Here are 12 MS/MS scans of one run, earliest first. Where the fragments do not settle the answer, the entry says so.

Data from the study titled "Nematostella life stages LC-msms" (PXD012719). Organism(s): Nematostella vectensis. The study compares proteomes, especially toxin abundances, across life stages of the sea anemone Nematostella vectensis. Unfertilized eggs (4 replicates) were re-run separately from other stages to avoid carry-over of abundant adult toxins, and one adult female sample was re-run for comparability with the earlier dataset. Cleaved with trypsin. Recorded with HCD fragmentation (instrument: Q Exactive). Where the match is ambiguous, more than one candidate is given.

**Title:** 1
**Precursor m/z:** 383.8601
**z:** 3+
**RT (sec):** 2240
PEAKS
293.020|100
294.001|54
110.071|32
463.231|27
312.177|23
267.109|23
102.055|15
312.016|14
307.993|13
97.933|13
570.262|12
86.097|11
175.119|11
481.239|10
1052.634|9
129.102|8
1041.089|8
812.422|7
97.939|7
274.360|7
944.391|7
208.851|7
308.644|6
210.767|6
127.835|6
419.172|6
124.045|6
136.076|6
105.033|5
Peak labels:
ion	m/z
y1 +R	175.119
y2 +H	312.177
y4 +EE	570.262
b2 +HE	267.109
b4 +LT	481.239
b4-H2O	463.231
imm L/I	86.097
imm E	102.055
imm H	110.071
Leading candidate: HELTVEEHR
Confidence in the match: probable
PTMs: none; Molecular formula: C48H76N16O17; Monoisotopic mass: 1148.5574 Da; Bond coverage: 5 of 8; Species: Nematostella vectensis; Order not shown by the fragments: H1-E2, L3-T4

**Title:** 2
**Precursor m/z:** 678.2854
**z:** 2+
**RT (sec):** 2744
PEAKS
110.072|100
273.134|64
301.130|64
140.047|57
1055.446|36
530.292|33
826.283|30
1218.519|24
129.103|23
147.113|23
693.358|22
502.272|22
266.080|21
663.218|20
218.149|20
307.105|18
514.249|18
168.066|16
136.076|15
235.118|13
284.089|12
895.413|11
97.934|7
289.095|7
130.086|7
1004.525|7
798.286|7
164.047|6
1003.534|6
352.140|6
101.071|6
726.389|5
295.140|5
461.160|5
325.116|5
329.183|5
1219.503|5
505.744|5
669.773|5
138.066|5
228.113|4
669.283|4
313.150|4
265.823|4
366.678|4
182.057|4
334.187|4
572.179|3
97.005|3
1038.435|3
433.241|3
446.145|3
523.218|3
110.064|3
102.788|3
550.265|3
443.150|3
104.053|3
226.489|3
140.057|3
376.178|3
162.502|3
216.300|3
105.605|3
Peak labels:
ion	m/z
y1 +K	147.113
y2 +A	218.149
y4 +SQ	433.241
y5 +P	530.292
y6 +Y	693.358
y8 +SD	895.413
y9 +C[+57.0215]	1055.446
y10 +Y	1218.519
b2 +HY	301.130
b3 +C[+57.0215]	461.160
b5 +SD	663.218
b6 +Y	826.283
y1-H2O	129.103
y1-NH3	130.086
y3-NH3	329.183
b3-H2O	443.150
a2	273.134
a6	798.286
precursor-H2O++	669.283
precursor-NH3++	669.773
internal-PSQ-H2O	295.140
internal-PSQ	313.150
imm Q	101.071
imm H	110.072
imm Y	136.076
Leading candidate: HYC[+57.0215]SDYPSQAK
Confidence in the match: confident
PTMs: carbamidomethylation on C3; Molecular formula: C58H82N16O20S; Monoisotopic mass: 1354.5612 Da; Bond coverage: 8 of 10; Species: Nematostella vectensis; Order not shown by the fragments: S4-D5, S8-Q9

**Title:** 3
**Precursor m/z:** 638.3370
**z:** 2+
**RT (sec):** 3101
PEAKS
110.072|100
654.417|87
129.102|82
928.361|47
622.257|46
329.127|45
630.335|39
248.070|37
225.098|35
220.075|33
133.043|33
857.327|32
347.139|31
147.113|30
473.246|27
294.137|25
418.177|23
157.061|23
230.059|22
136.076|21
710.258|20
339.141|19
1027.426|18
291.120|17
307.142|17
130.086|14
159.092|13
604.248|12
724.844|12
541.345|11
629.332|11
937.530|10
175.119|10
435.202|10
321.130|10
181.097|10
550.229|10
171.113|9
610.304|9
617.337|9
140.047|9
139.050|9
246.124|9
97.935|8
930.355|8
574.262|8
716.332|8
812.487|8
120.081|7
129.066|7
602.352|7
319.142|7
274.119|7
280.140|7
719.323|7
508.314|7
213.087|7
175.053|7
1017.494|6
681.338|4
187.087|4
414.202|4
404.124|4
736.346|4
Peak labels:
ion	m/z
y1 +K	147.113
y6	654.417
y9 +PAD	937.530
b2 +HS	225.098
b3 +N	339.141
b6 +PAD	622.257
y1-H2O	129.102
y1-NH3	130.086
b3-H2O	321.130
b6-H2O	604.248
precursor-H2O++	629.332
internal-PPSLI	508.314
imm H	110.072
Leading candidate: HSNPADPPSLIK
Confidence in the match: probable
PTMs: none; Molecular formula: C56H90N16O18; Monoisotopic mass: 1274.6619 Da; Bond coverage: 4 of 11; Species: Nematostella vectensis; Order not shown by the fragments: H1-S2, P4-D6, P7-I11

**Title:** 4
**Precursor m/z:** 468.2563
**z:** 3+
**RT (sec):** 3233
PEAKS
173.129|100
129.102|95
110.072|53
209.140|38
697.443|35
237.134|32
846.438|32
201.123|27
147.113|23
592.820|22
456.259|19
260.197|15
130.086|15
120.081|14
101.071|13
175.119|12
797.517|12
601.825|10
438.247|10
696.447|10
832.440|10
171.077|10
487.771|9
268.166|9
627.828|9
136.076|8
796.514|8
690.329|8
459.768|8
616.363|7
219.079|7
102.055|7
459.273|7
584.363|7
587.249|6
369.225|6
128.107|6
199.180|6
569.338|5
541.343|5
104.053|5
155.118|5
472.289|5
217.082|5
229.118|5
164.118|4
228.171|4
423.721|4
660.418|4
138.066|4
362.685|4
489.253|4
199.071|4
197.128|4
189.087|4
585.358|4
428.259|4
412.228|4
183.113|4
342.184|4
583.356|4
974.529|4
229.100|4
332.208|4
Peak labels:
ion	m/z
y1 +K	147.113
y2 +L	260.197
y7	846.438
y7++	423.721
y8 +K	974.529
y8++	487.771
y10++ +EV	601.825
b2 +TV	201.123
y1-H2O	129.102
y1-NH3	130.086
y10-H2O++	592.820
b2-H2O	183.113
a2	173.129
internal-PC[+57.0215]TVE	587.249
imm E	102.055
Leading candidate: TVEVKPC[+57.0215]TVELK
Confidence in the match: probable
PTMs: carbamidomethylation on C7; Molecular formula: C61H107N15O20S; Monoisotopic mass: 1401.7538 Da; Bond coverage: 5 of 11; Species: Nematostella vectensis; Order not shown by the fragments: T1-V2, E3-V4, P6-E10

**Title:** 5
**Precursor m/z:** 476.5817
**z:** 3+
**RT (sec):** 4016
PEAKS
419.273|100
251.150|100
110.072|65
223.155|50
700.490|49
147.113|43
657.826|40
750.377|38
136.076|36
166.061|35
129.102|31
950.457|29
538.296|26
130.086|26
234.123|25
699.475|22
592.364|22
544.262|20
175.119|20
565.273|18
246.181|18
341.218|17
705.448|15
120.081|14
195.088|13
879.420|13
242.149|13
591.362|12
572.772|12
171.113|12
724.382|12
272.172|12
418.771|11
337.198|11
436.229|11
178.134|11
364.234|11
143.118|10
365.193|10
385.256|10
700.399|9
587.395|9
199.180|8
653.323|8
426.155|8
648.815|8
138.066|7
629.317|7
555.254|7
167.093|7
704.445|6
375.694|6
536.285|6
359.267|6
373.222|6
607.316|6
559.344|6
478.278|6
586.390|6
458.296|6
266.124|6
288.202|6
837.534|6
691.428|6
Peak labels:
ion	m/z
y1 +R	175.119
y2 +L	288.202
y4 +SY	538.296
y5 +D	653.323
y6 +P	750.377
y6++	375.694
y7 +E	879.420
y8 +A	950.457
y9++ +H	544.262
y10++ +G	572.772
y11++ +L	629.317
y12++ +G	657.826
b2 +IG	171.113
b4 +LG	341.218
b5 +H	478.278
y12-H2O++	648.815
a2	143.118
internal-GHA	266.124
internal-GLGH	365.193
imm H	110.072
imm Y	136.076
Leading candidate: IGLGHAEPDSYLR
Confidence in the match: confident
PTMs: none; Molecular formula: C63H98N18O20; Monoisotopic mass: 1426.7205 Da; Bond coverage: 11 of 12; Species: Nematostella vectensis; Order not shown by the fragments: S10-Y11

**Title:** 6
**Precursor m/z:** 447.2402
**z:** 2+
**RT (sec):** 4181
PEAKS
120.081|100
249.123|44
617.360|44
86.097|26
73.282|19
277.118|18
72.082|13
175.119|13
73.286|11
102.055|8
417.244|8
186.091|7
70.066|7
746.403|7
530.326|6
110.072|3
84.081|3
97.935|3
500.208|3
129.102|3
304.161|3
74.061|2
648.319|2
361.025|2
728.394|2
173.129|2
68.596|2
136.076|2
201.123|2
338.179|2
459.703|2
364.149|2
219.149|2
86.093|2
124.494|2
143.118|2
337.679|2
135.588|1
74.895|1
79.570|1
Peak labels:
ion	m/z
y1 +R	175.119
y2 +E	304.161
y3 +L	417.244
y4 +L	530.326
y5 +S	617.360
y6 +E	746.403
b2 +FE	277.118
b3 +S	364.149
y6-H2O	728.394
a2	249.123
internal-SL-CO	173.129
internal-SL	201.123
imm L/I	86.097
imm E	102.055
imm F	120.081
Leading candidate: FESLLER
Confidence in the match: confident
PTMs: none; Molecular formula: C40H64N10O13; Monoisotopic mass: 892.4654 Da; Bond coverage: 6 of 6; Species: Nematostella vectensis; Order not shown by the fragments: none

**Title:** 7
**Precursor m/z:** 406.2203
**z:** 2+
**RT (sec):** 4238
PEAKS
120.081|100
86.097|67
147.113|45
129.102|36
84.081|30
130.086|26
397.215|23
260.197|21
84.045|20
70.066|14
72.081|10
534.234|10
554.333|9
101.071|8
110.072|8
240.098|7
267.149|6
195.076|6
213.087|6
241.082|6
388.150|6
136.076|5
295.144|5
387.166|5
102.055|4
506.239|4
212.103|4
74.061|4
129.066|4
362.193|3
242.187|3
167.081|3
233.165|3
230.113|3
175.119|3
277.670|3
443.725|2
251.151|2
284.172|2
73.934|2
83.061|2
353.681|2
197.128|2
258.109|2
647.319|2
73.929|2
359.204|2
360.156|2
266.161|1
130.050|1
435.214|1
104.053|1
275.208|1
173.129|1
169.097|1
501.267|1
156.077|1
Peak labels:
ion	m/z
y1 +K	147.113
y2 +I	260.197
y4 +FF	554.333
y4++	277.670
b2 +AG	129.066
b3 +E	258.109
y1-H2O	129.102
y1-NH3	130.086
y2-H2O	242.187
y6-NH3++	362.193
b3-H2O	240.098
b4-H2O	387.166
b5-H2O	534.234
b6-H2O	647.319
a2	101.071
a3	230.113
precursor-H2O++	397.215
internal-FF-CO	267.149
internal-FF	295.144
imm E-H2O	84.045
imm K-NH3	84.081
imm L/I	86.097
imm E	102.055
imm F	120.081
Leading candidate: AGEFFIK
Confidence in the match: possible

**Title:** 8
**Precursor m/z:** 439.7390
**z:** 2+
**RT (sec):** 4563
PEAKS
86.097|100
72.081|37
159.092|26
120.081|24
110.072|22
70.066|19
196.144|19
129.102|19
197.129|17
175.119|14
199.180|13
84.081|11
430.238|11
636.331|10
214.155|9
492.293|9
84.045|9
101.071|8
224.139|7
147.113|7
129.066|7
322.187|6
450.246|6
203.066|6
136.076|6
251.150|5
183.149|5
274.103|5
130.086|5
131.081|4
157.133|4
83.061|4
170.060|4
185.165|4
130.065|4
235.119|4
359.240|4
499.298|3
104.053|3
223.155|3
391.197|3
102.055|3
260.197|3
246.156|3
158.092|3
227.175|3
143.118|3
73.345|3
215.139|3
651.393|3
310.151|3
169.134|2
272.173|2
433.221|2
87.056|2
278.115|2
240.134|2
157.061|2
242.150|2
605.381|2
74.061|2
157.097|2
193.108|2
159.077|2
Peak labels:
ion	m/z
y1 +R	175.119
y2 +F	322.187
y4 +GI	492.293
y5 +I	605.381
b2 +SD	203.066
b3 +A	274.103
y1-NH3	158.092
internal-AIG	242.150
imm L/I	86.097
imm F	120.081
Leading candidate: SDAIGIFR
Confidence in the match: confident
PTMs: none; Molecular formula: C39H63N11O12; Monoisotopic mass: 877.4658 Da; Bond coverage: 5 of 7; Species: Nematostella vectensis; Order not shown by the fragments: S1-D2, G5-I6

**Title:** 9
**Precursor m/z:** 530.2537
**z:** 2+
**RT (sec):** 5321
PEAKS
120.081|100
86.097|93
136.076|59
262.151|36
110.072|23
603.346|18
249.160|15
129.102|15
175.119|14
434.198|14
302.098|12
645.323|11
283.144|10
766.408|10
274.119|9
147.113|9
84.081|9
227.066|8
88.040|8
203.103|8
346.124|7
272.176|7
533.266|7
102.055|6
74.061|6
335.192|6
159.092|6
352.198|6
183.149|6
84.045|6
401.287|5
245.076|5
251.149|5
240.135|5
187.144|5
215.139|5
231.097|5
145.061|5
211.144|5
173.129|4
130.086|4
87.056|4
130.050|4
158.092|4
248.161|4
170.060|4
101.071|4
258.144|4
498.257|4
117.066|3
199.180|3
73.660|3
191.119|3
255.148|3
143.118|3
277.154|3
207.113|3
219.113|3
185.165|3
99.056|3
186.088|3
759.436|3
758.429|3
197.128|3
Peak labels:
ion	m/z
y1 +K	147.113
y2 +T	248.161
y3 +S	335.192
y4 +Y	498.257
y5 +F	645.323
b1 +[+42.0106]-S	130.050
b2 +D	245.076
b3 +G	302.098
y1-H2O	129.102
y1-NH3	130.086
b2-H2O	227.066
a1	102.055
imm T	74.061
imm K-NH3	84.081
imm L/I	86.097
imm D	88.040
imm F	120.081
imm Y	136.076
Leading candidate: [+42.0106]-SDGIFYSTK
Confidence in the match: confident
PTMs: acetylation on the N-terminus; Molecular formula: C48H70N10O17; Monoisotopic mass: 1058.4920 Da; Bond coverage: 8 of 8; Species: Nematostella vectensis; Order not shown by the fragments: none

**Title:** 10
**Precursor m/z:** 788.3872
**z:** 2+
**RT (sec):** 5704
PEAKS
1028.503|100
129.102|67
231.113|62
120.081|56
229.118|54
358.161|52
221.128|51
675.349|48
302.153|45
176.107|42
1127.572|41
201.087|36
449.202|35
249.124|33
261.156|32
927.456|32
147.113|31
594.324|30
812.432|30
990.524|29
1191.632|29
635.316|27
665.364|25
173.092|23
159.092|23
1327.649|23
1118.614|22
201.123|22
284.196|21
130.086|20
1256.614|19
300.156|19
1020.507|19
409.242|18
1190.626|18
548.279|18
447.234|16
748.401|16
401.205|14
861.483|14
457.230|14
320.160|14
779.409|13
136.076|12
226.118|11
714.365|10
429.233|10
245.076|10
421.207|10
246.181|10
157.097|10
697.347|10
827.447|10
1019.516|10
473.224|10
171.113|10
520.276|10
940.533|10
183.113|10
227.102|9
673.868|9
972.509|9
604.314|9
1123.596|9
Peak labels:
ion	m/z
y1 +K	147.113
y2 +V	246.181
y3 +Y	409.242
y5 +GQ	594.324
y6 +A	665.364
y7 +F	812.432
y8 +D	927.456
y9 +T	1028.503
y10 +V	1127.572
y11 +E	1256.614
y12 +A	1327.649
b2 +FT	249.124
b3 +A	320.160
b4 +E	449.202
y1-H2O	129.102
y1-NH3	130.086
y4-NH3	520.276
b2-H2O	231.113
b3-H2O	302.153
a2	221.128
a4	421.207
internal-TA	173.092
internal-VT-H2O	183.113
internal-AE	201.087
internal-VT	201.123
internal-EV	229.118
internal-AEV	300.156
internal-TAEV	401.205
imm F	120.081
imm Y	136.076
Leading candidate: FTAEVTDFAGQYVK
Confidence in the match: confident
PTMs: none; Molecular formula: C73H106N16O23; Monoisotopic mass: 1574.7617 Da; Bond coverage: 11 of 13; Species: Nematostella vectensis; Order not shown by the fragments: F1-T2, G10-Q11

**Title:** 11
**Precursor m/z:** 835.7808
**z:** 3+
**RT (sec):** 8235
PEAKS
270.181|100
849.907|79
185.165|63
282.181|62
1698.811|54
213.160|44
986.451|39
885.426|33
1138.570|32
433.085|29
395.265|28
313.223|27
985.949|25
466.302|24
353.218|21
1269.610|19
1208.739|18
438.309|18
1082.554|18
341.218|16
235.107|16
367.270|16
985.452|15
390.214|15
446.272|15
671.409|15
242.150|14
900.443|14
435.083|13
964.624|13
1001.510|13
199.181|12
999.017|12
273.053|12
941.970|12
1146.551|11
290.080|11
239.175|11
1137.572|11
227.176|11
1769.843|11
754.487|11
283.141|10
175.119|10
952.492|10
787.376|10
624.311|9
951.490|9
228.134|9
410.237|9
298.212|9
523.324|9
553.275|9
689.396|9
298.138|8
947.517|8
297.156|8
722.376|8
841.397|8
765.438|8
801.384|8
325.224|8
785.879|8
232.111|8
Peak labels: nothing assigned
Leading candidate: unknown

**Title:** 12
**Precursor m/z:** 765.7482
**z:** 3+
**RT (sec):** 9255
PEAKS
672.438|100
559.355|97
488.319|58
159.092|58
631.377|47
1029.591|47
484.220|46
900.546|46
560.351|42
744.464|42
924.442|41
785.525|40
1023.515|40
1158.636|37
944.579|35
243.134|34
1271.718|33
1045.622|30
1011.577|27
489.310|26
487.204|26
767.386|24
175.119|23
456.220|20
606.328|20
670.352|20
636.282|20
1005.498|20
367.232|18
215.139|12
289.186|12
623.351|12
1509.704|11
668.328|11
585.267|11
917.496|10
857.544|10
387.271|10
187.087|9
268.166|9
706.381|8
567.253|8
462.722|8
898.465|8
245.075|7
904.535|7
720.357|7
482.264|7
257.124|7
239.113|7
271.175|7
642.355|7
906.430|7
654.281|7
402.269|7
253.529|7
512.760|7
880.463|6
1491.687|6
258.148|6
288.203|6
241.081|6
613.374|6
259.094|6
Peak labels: nothing assigned
Leading candidate: not identified